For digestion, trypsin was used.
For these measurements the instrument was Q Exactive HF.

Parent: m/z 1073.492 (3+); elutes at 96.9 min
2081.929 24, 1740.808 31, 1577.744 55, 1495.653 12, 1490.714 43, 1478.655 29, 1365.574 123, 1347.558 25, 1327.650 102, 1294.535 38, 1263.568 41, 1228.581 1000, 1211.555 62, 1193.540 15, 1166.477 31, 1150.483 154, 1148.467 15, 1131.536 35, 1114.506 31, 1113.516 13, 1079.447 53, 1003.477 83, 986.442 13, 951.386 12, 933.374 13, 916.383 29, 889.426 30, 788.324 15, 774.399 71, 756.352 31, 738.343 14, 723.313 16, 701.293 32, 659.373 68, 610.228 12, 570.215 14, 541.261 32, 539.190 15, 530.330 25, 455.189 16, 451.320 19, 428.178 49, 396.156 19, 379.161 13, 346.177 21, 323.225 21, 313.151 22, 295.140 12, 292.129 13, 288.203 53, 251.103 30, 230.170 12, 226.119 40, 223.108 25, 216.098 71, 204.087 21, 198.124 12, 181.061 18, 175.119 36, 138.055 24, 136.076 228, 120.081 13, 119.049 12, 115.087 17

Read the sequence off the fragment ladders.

The precursor sits at m/z 1073.492 with charge 3+, so the neutral mass is 3217.454 Da.

y fragments, read from the C-terminus, starting with one water and one proton (19.018):
y1 175.119: +156.101 = R
y2 288.203: +113.084 = L/I
y4 530.330: +242.127 = a gap (could be E + L/I, in either order)
y5 659.373: +129.043 = E
y6 774.399: +115.026 = D
y7 889.426: +115.027 = D
y8 1003.477: +114.051 = N
y9 1131.536: +128.059 = Q
y10 1228.581: +97.045 = P
y11 1327.650: +99.069 = V
y12 1490.714: +163.064 = Y
y13 1577.744: +87.030 = S
y14 1740.808: +163.064 = Y
Difference between MH+ and the last y ion: 1477.65 = residues not identified by this step

The b-ion series, read from the N-terminus, with a start of 1.007 (one proton):
b2 216.098: +215.091 = a gap (could be N + T, or Q + S, in either order)
b3 313.151: +97.053 = P
b? 756.352: +443.201 = residues not identified by this step
b? 916.383: +160.031 = C(+57.02)
b? 1166.477: +250.094 = a gap (could be S + Y, in either order)
b? 1294.535: +128.058 = Q
b? 1365.574: +71.039 = A
b? 1478.655: +113.081 = L/I

Putting the steps together: (215.091 Da)P(443.201 Da)C(+57.02)(250.094 Da)QALYSYVPQNDDE(242.127 Da)LR. This is not a full sequence. L = Leu or Ile.

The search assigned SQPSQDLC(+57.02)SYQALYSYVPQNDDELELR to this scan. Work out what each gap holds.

The gap of 215.091 is SQ, calculated 215.091.
The gap of 443.201 is SQDL, calculated 443.202.
The gap of 250.094 is SY, calculated 250.095.
The gap of 242.127 is LE, calculated 242.127.
Its calculated mass is 3217.451 Da, and the precursor gives 3217.454.

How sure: 99%
Interpreted peaks: 136.076 -> imm(Y), 175.119 -> y(1), 198.124 -> int(QP-CO), 216.098 -> b(2), 223.108 -> int(SY-CO), 226.119 -> int(QP), 251.103 -> int(SY), 288.203 -> y(2), 292.129 -> int(YQ), 295.140 -> b(3)-H2O, 313.151 -> b(3), 379.161 -> int(SYQ), 428.178 -> int(PSQD), 455.189 -> int(PQND), 530.330 -> y(4), 539.190 -> int(C(+57.02)SYQ), 541.261 -> int(PSQDL), 570.215 -> int(PQNDD), 659.373 -> y(5), 701.293 -> int(PSQDLC(+57.02)), 738.343 -> b(7)-H2O, 756.352 -> b(7), 774.399 -> y(6), 889.426 -> y(7), 916.383 -> b(8), 986.442 -> y(8)-NH3, 1003.477 -> y(8), 1113.516 -> y(9)-H2O, 1114.506 -> y(9)-NH3, 1131.536 -> y(9), 1148.467 -> b(10)-H2O, 1166.477 -> b(10), 1211.555 -> y(10)-NH3, 1228.581 -> y(10), 1294.535 -> b(11), 1327.650 -> y(11), 1347.558 -> b(12)-H2O, 1365.574 -> b(12), 1478.655 -> b(13), 1490.714 -> y(12), 1577.744 -> y(13), 1740.808 -> y(14)